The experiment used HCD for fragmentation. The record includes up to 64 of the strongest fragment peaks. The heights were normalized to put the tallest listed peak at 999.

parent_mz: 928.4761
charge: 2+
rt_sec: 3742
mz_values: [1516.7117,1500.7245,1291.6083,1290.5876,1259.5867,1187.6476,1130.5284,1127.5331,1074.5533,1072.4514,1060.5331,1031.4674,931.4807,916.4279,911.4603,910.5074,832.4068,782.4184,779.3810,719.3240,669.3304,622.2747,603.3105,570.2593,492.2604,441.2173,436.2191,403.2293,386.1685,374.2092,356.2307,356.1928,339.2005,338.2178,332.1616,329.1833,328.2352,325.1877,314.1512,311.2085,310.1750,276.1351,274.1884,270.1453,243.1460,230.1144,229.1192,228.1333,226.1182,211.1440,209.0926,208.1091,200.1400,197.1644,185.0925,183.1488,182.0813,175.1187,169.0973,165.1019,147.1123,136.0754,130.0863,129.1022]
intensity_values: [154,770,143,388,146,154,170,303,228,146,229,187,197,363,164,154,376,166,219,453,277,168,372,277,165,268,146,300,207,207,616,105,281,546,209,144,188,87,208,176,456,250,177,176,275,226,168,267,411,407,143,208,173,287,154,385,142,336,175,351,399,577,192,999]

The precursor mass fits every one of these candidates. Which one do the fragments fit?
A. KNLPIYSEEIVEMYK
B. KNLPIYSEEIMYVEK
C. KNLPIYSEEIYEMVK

KNLPIYSEEIVEMYK, option A. How many b and y ions match? 14 for A, 11 for B and 11 for C.

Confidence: 99%
Ions assigned:
  147.11 y1
  310.18 y2
  441.22 y3
  570.26 y4
  669.33 y5
  782.42 y6
  911.46 y7
  1127.53 y9
  1290.59 y10
  1500.72 y12
  243.15 b2
  356.23 b3
  1074.55 b9
  1187.65 b10
  129.10 y1-H2O
  130.09 y1-NH3
  226.12 b2-NH3
  338.22 b3-H2O
  339.20 b3-NH3
  328.24 a3
  325.19 NLP internal
  374.21 PIY internal
  719.32 PIYSEE internal
  136.08 imm Y